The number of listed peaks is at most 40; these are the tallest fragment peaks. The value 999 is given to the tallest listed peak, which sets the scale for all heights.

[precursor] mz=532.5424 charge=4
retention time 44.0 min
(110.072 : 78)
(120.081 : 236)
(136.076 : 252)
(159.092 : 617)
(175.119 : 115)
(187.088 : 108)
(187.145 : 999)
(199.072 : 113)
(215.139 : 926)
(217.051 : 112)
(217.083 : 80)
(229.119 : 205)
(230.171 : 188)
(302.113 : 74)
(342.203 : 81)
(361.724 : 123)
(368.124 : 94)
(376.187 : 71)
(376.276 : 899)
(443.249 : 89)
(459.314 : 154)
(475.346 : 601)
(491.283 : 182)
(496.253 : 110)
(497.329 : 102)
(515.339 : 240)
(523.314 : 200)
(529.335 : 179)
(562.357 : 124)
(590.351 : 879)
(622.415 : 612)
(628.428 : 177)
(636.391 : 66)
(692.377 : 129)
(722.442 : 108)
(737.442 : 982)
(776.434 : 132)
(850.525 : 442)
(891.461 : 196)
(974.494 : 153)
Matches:
* (tmt)-ALTLPGSSENEYIM(ox)K(tmt) - highly likely, 90%
Mods: a TMT 6/10/11-plex tag on the N-terminus, oxidation on M14 and a TMT 6/10/11-plex tag on K15; Chemical formula: C88[13C]8H157N19[15N]2O30S; Precursor error: +3.3 ppm; Explained intensity: 20%; Cleavages seen: 5 of 14; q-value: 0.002; Source protein: Exportin-2 (Cse1l, A0ABK0L107); Species: Rattus norvegicus; Neutral mass: 2126.140 Da
Explained peaks: 376.276 is y1 | 523.314 is y2 | 636.391 is y3 | 515.339 is b3 | 628.428 is b4 | 459.314 is y2-CH4SO | 497.329 is b3-H2O | 136.076 is immonium Y | 230.171 is tag ion

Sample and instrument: The biological source of the sample is Rattus norvegicus. Conditions of this sample: material: adenohypophysis; multiplexed conditions: negative control and GnRH (gonadorelin) treated. Protein digestion was performed with trypsin. How were the spectra acquired? On Q Exactive HF, using HCD.